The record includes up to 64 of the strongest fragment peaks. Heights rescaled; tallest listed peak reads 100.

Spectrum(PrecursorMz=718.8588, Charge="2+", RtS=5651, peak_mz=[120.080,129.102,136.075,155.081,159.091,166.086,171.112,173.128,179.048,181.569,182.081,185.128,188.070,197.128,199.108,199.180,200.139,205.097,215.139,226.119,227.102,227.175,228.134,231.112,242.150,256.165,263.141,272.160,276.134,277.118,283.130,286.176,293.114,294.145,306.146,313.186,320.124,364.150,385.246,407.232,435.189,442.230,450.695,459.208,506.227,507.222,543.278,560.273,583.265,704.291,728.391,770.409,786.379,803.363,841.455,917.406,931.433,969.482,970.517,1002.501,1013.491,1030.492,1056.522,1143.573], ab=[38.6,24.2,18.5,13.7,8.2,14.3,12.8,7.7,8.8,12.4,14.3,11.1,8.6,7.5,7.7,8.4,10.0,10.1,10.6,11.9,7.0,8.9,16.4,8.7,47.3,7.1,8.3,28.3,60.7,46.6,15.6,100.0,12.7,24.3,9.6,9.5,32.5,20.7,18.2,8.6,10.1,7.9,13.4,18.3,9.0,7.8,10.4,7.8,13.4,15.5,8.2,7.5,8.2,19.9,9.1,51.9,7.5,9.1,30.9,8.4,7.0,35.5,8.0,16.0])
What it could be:
1. MEKEDAVNILQF | very high
Mods: none
Monoisotopic mass: 1435.7017 Da
Precursor error: +0.9 ppm
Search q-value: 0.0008
Neutral mass: 1435.703 Da
Marked peaks:
m/z 120.080: imm F
m/z 166.086: y1
m/z 276.134: y2-H2O
m/z 277.118: y2-NH3
m/z 294.145: y2
m/z 407.232: y3
m/z 450.695: b8-NH3^2
m/z 459.208: b8^2
m/z 704.291: b6
m/z 803.363: b7
m/z 917.406: b8
m/z 1002.501: a9
m/z 1030.492: b9
m/z 1143.573: b10

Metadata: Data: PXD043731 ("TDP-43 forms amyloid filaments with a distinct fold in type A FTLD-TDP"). Sample: Homo sapiens. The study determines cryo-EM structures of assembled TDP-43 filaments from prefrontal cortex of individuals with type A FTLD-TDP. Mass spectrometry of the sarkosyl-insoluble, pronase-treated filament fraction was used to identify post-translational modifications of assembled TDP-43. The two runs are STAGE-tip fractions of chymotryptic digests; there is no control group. Proteins were proteolysed with chymotrypsin. Setup: Orbitrap Eclipse, HCD.